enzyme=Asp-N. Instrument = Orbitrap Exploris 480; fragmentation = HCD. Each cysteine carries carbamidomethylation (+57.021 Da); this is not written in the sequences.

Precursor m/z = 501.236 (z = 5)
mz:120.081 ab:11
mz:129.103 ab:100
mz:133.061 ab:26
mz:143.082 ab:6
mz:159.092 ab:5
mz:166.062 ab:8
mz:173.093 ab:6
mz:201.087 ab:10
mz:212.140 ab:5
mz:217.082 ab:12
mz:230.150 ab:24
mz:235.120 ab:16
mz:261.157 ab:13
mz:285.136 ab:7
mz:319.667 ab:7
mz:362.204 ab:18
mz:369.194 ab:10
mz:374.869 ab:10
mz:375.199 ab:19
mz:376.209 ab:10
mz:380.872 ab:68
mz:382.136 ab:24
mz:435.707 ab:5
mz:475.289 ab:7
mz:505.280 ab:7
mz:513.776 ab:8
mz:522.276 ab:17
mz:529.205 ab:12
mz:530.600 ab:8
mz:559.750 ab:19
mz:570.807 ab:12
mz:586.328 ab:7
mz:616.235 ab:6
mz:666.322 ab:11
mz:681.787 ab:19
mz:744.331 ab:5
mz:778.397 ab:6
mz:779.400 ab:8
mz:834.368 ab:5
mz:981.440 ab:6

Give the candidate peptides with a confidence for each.
DEHFSKMAAETDPHKSSEITKN (99%)

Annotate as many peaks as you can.
y1 133.061, y2 261.157, y3 362.204, y4 475.289, y7 778.397, y9^2 522.276, y10^2 570.807, y10^3 380.872, b3 382.136, b4 529.205, b5 616.235, b6 744.331, b12^2 681.787, y3-NH3^2 173.093, a2 217.082, int(AA) 143.082, int(AE) 201.087, int(TK-H2O) 212.140, int(TK) 230.150, int(PH) 235.120, int(HF) 285.136, int(PHKSSE) 666.322, imm(F) 120.081

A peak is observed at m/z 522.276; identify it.
For m/z 522.276, the assignment is y9^2: the last 9 residues (HKSSEITKN), charge 2+.

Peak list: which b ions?
b3, b4, b5, b6 and b12.

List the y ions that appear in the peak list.
y1, y2, y3, y4, y7, y9 and y10.